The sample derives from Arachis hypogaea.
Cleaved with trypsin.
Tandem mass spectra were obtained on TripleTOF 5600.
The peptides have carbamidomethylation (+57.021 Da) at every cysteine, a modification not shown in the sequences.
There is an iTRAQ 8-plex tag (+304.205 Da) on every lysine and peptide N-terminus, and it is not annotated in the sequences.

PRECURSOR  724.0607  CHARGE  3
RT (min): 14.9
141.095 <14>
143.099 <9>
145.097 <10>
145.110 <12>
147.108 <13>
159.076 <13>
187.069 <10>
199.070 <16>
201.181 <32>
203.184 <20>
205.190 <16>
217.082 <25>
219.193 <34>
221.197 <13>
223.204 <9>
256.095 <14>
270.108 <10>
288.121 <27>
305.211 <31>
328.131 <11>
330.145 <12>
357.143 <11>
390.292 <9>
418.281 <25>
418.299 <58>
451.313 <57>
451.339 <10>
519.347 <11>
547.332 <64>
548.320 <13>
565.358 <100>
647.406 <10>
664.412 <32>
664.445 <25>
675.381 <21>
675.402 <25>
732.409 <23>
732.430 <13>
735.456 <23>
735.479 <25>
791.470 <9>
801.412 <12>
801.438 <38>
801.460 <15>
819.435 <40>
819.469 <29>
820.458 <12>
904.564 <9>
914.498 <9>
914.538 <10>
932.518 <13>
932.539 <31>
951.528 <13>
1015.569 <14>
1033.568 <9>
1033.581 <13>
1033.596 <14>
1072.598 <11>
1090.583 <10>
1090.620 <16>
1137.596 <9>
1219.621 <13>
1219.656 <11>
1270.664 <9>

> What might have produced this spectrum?
LEQGSLTGESEAVNK
P(correct): 99%

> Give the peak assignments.
451.313 y1
565.358 y2
735.456 y4
951.528 y6
1137.596 y8
418.299 b1
547.332 b2
675.402 b3
732.409 b4
819.435 b5
932.539 b6
1033.581 b7
1090.620 b8
1219.656 b9
801.438 b5-H2O
914.538 b6-H2O
1015.569 b7-H2O
1072.598 b8-H2O
390.292 a1
519.347 a2
647.406 a3
159.076 internal TG
187.069 internal GE
199.070 internal ES-H2O
217.082 internal ES
305.211 whole tag

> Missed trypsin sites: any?
No missed sites.

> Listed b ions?
b1, b2, b3, b4, b5, b6, b7, b8 and b9.

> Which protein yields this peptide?
P-type Ca(2+) transporter (Ahy_A06g026061, A0A445CJB1), residues 200 to 214; number of other genes with the same peptide: 1.

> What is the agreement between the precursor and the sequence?
Against the calculated m/z of 724.0652, the error is -6.3 ppm.